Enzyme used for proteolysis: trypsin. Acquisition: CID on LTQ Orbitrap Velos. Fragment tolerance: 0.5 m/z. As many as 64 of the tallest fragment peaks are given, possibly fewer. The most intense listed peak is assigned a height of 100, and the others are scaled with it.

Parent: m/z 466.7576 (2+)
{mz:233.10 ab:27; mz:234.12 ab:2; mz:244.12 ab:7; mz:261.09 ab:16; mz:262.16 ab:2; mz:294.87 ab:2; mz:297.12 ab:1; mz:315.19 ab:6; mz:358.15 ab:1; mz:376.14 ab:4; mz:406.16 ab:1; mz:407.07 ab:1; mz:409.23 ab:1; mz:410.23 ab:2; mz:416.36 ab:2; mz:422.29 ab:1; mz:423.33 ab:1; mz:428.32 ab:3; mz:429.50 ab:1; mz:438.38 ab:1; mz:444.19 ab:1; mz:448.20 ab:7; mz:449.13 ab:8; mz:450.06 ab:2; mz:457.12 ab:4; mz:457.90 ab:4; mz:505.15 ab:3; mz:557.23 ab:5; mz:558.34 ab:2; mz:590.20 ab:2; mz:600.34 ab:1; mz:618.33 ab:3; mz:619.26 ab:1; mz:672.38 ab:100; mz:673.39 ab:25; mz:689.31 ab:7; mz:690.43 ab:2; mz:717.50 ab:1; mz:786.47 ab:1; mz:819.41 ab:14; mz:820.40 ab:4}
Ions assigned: y3 at 315.19 | y4 at 428.32 | y5 at 557.23 | y6 at 672.38 | y7 at 819.41 | b2 at 261.09 | b3 at 376.14 | b4 at 505.15 | b5 at 618.33 | b2-NH3 at 244.12 | a2 at 233.10 | y4 iso1 at 429.50 | y5 iso1 at 558.34 | b5 iso1 at 619.26 | y6 iso1 at 673.39 | y7 iso1 at 820.40
Candidates:
- LFDEIPAK	99%
Mods: none; Molecular formula: C44H69N9O13; Share of listed intensity explained: 79%; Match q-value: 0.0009; Observed mass: 931.501 Da; Residues the ladder does not order: P6-K8